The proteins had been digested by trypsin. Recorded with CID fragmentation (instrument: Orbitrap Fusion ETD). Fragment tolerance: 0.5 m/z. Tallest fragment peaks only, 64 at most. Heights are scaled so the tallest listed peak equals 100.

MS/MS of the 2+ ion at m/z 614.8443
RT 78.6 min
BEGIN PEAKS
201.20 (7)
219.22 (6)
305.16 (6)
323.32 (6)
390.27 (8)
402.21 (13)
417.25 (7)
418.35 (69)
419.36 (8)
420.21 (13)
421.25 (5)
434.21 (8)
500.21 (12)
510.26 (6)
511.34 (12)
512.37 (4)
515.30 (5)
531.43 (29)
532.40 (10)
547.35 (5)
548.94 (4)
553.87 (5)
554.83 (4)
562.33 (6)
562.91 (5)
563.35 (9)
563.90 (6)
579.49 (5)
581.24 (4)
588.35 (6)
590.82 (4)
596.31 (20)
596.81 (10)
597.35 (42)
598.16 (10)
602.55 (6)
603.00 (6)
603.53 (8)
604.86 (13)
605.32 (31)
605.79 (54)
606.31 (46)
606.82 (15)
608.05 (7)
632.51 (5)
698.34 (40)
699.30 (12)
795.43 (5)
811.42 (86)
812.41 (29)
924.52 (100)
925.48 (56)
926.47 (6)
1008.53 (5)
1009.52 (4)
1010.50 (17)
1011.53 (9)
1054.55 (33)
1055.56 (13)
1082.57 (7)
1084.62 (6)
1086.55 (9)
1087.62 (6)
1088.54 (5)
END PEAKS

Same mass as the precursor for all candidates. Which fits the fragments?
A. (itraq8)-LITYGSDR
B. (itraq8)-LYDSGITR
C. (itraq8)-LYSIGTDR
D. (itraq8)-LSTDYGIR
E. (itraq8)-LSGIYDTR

A
Counting the matched b and y ions gives 9 for A, 4 for B, 4 for C, 4 for D and 5 for E.

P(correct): 95%
Peak assignments:
390.27 → a(1)
417.25 → y(4)-NH3
418.35 → b(1)
419.36 → b(1) isotope
434.21 → y(4)
531.43 → b(2)
532.40 → b(2) isotope
597.35 → y(5)
598.16 → y(5) isotope
605.79 → prec-H2O++
632.51 → b(3)
698.34 → y(6)
699.30 → y(6) isotope
795.43 → b(4)
811.42 → y(7)
812.41 → y(7) isotope
1054.55 → b(7)
1055.56 → b(7) isotope